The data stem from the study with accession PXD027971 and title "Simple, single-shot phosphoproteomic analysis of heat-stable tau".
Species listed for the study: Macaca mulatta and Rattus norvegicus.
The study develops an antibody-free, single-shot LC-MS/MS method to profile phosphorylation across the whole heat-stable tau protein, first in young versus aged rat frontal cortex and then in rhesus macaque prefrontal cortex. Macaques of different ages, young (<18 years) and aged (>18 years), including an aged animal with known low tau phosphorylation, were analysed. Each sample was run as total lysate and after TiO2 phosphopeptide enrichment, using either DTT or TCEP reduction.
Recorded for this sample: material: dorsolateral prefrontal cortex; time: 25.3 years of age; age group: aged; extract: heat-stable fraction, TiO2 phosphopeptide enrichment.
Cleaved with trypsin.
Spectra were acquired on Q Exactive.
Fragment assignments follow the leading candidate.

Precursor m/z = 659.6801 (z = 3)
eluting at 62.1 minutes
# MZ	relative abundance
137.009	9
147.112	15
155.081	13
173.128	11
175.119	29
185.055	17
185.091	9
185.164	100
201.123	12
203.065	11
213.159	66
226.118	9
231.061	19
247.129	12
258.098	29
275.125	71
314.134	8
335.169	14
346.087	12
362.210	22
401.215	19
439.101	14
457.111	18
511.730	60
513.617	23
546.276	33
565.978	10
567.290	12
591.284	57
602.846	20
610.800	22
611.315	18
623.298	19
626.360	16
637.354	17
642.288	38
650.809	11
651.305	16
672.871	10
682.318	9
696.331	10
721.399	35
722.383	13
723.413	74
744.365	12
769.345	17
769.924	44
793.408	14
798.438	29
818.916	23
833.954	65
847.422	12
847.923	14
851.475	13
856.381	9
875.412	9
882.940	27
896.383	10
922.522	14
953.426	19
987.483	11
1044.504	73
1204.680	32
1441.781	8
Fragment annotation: 155.081 -> GP internal, 175.119 -> y1, 185.164 -> a2, 213.159 -> b2, 226.118 -> QP internal, 362.210 -> y6 2+, 401.215 -> y3, 602.846 -> y11 2+, 626.360 -> y5, 637.354 -> y12-H3PO4 2+, 672.871 -> y13-H3PO4 2+, 721.399 -> y14-H3PO4 2+, 723.413 -> y6, 769.924 -> y15-H3PO4 2+, 798.438 -> y16-H3PO4 2+, 818.916 -> y15 2+, 833.954 -> y17-H3PO4 2+, 847.422 -> y16 2+, 847.923 -> y16 2+ isotope, 851.475 -> y7, 882.940 -> y17 2+, 922.522 -> y8, 1204.680 -> y11, 1441.781 -> y14-H3PO4
Shortlist:
1) VLAGPPAS[Phospho]PGKAQPPKPER, very high
PTMs: phosphorylation on S8
Intensity explained: 47%
Measured neutral mass: 1976.018 Da
Likely interfering peptide: HHGGHAVSSSSQK (2+), giving 147.112 -> y1, 275.125 -> b2, 623.298 -> y6, 696.331 -> b7, 793.408 -> y8, 987.483 -> y10, 1044.504 -> y11